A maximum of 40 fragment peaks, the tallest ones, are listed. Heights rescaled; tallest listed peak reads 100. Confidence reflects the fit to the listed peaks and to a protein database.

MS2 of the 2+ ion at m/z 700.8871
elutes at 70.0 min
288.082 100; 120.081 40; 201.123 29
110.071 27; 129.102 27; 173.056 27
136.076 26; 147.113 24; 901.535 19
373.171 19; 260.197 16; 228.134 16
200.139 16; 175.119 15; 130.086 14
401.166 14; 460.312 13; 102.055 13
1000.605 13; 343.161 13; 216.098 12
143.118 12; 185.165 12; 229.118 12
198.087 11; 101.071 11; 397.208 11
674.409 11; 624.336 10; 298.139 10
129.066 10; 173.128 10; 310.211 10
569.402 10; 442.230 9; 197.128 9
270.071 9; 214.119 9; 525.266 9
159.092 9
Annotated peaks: 147.113 (y1 +K); 260.197 (y2 +I); 460.312 (y4 +TV); 674.409 (y6 +DV); 901.535 (y8 +NI); 1000.605 (y9 +V); 173.056 (b2 +DG); 288.082 (b3 +D); 401.166 (b4 +I); 129.102 (y1-H2O); 130.086 (y1-NH3); 270.071 (b3-H2O); 373.171 (a4); 343.161 (int(NID)); 442.230 (int(DIVN))
Interpretation: DGDIVNIDVTVIK (99%)
PTMs: none
Monoisotopic mass: 1399.7559 Da
Precursor error: +2.7 ppm
Intensity explained: 48%
Bonds covered: 8 of 12
Source protein: Methionine aminopeptidase (map, P0AE20)
Position in protein: 90-102
Species: Escherichia coli
Order taken from the database: D1-G2, N6-I7, D8-V9, T10-V11

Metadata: Sample source (organism): Escherichia coli. Proteins were subjected to digestion with trypsin. Tandem mass spectra were obtained on Q Exactive by means of HCD fragmentation.